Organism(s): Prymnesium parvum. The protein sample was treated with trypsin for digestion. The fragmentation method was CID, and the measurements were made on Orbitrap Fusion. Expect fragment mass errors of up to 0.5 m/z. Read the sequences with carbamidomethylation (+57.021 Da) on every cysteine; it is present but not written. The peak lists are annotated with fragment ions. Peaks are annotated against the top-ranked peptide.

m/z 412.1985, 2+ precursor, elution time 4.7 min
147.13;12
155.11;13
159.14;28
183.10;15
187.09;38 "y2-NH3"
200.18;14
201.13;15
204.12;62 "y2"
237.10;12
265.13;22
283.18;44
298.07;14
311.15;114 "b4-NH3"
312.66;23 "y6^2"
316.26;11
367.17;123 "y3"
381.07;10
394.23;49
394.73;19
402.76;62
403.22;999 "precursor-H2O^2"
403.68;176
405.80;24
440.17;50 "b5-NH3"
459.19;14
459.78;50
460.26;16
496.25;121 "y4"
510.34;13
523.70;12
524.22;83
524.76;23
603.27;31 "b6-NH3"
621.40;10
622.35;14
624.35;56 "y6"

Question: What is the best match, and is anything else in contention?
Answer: QAGAEYGK (confidence 0.99)